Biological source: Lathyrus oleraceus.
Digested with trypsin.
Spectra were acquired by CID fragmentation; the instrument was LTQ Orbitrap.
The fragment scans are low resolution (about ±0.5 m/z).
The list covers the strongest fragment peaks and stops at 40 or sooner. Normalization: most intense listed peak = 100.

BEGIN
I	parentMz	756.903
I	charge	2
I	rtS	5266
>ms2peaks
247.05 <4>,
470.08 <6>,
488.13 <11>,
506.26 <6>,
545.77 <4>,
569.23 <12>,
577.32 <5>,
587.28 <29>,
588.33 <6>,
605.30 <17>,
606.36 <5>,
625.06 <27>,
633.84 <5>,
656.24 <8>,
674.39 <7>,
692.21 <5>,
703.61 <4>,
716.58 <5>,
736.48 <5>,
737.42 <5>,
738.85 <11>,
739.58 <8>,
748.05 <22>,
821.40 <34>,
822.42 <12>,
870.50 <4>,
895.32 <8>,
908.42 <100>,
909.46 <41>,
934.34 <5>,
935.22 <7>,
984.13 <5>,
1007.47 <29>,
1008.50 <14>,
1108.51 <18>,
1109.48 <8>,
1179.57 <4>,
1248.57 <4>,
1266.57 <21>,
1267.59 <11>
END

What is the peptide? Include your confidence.
FVSATVSPFTSLEK (confidence 99%)

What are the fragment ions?
908.42 y8+; 909.46 y8+ 13C; 821.40 y7+; 1007.47 y9+; 587.28 b6-H2O+; 625.06 y12-H2O++; 748.05 parent-H2O++; 1266.57 y12+; 1108.51 y10+; 605.30 b6+; 1008.50 y9+ 13C; 822.42 y7+ 13C; 488.13 b5-H2O+; 1267.59 y12+ 13C; 1109.48 y10+ 13C; 506.26 b5+; 588.33 b6-H2O+ 13C; 606.36 b6+ 13C; 692.21 b7+; 633.84 y12++; 1179.57 y11+; 1248.57 y12-H2O+; 545.77 y10-H2O++; 247.05 b2+

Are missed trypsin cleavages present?
Count: 0.

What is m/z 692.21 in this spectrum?
Peak at m/z 692.21, assigned b7+: the first 7 residues (FVSATVS), charge 1+.